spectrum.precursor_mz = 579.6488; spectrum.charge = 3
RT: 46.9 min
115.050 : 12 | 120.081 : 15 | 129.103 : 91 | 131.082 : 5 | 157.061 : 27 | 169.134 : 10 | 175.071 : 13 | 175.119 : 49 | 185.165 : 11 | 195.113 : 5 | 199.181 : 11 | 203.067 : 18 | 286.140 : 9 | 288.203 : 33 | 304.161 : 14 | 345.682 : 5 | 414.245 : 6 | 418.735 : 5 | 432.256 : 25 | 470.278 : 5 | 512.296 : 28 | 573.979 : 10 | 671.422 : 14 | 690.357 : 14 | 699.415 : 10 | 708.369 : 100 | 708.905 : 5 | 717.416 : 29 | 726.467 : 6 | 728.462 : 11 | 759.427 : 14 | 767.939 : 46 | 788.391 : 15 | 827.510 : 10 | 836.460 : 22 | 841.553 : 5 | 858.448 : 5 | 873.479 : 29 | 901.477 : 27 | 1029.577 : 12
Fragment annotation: [(175.119, "y1"), (304.161, "y2"), (432.256, "y3"), (708.369, "y5"), (836.460, "y6"), (418.735, "y6^2"), (717.416, "y12^2"), (767.939, "y13^2"), (512.296, "y13^3"), (203.067, "b2"), (788.391, "b8"), (901.477, "b9"), (1029.577, "b10"), (414.245, "y3-H2O"), (690.357, "y5-H2O"), (345.682, "y5-H2O^2"), (708.905, "y12-NH3^2"), (759.427, "y13-NH3^2"), (175.071, "a2"), (873.479, "a9"), (573.979, "precursor-NH3^3"), (120.081, "immonium F")]
What it could be:
1. SDTGVRATLKEFKER | near certain
PTMs: none
Monoisotopic mass: 1735.9217 Da
Explained intensity: 64%
Bonds covered: 8 of 14
Species: Homo sapiens
Precursor neutral mass: 1735.925 Da

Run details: Sample origin: Homo sapiens. Fragmentation was carried out by HCD.